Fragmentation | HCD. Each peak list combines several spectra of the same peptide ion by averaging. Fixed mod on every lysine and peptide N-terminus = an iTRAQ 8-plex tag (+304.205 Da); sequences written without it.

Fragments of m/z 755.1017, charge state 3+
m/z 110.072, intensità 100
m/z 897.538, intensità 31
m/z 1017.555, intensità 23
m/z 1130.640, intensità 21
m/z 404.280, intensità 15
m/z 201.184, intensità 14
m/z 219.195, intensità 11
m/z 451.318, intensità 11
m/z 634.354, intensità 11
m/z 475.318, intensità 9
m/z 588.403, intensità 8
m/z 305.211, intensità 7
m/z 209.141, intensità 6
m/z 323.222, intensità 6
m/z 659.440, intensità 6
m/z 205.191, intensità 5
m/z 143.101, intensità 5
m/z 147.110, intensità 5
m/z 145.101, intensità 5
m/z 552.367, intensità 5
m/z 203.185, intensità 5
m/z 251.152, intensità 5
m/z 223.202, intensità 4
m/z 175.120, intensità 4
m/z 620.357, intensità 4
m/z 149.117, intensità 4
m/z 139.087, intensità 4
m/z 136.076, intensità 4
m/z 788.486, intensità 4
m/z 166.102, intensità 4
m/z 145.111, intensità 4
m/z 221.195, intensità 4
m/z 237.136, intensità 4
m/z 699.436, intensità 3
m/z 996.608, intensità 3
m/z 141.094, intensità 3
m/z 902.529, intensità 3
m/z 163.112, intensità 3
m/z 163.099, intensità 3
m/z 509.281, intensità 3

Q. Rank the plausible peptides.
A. VALAENDLHVPTFTK (prob. 99%)

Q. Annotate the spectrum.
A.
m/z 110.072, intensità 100 imm H
m/z 897.538, intensità 31 y5
m/z 1017.555, intensità 23 b7
m/z 1130.640, intensità 21 b8
m/z 404.280, intensità 15 b1
m/z 201.184, intensità 14 none
m/z 219.195, intensità 11 none
m/z 451.318, intensità 11 y1
m/z 634.354, intensità 11 b9^2
m/z 475.318, intensità 9 b2
m/z 588.403, intensità 8 b3
m/z 305.211, intensità 7 intact tag
m/z 209.141, intensità 6 internal HV-CO
m/z 323.222, intensità 6 none
m/z 659.440, intensità 6 b4
m/z 205.191, intensità 5 none
m/z 143.101, intensità 5 none
m/z 147.110, intensità 5 none
m/z 145.101, intensità 5 none
m/z 552.367, intensità 5 y2
m/z 203.185, intensità 5 none
m/z 251.152, intensità 5 internal LH
m/z 223.202, intensità 4 none
m/z 175.120, intensità 4 none
m/z 620.357, intensità 4 none
m/z 149.117, intensità 4 none
m/z 139.087, intensità 4 none
m/z 136.076, intensità 4 none
m/z 788.486, intensità 4 b5
m/z 166.102, intensità 4 none
m/z 145.111, intensità 4 none
m/z 221.195, intensità 4 none
m/z 237.136, intensità 4 internal HV
m/z 699.436, intensità 3 y3
m/z 996.608, intensità 3 y6
m/z 141.094, intensità 3 none
m/z 902.529, intensità 3 b6
m/z 163.112, intensità 3 none
m/z 163.099, intensità 3 none
m/z 509.281, intensità 3 none